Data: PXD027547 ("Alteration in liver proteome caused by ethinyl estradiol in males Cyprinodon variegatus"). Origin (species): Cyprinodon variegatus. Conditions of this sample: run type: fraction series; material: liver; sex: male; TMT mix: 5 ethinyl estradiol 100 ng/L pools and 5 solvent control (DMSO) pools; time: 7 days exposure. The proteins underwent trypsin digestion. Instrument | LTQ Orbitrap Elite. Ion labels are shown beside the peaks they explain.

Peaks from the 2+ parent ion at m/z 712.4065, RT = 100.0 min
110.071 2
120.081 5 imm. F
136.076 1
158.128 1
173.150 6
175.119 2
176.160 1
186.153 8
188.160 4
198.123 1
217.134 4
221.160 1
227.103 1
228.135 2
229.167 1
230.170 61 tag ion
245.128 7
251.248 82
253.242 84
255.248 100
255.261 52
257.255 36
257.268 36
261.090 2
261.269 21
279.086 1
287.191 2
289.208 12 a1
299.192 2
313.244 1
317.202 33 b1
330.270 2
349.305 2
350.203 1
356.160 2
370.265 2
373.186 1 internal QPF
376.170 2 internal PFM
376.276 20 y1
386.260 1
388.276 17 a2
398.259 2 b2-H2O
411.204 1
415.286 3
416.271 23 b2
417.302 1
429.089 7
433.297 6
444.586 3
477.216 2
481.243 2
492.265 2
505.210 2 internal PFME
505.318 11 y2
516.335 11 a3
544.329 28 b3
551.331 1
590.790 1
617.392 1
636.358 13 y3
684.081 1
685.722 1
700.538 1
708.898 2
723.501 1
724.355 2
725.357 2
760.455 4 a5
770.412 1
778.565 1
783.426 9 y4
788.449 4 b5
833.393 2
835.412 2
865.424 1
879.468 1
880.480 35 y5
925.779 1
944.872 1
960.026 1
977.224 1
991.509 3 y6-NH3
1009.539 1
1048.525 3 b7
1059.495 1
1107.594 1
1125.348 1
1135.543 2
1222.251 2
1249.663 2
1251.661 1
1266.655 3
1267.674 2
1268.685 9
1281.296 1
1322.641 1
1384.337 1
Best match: [TMT6plex]-SVQPFMEK[TMT6plex]
Confidence in the match: 99%
Chemical formula: C59[13C]8H108N12[15N]2O17S; Precursor mass error: +2.7 ppm; Backbone bonds with an ion: 7 of 7; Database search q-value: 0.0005; Precursor neutral mass: 1422.798 Da; Residues whose order the peaks leave open: none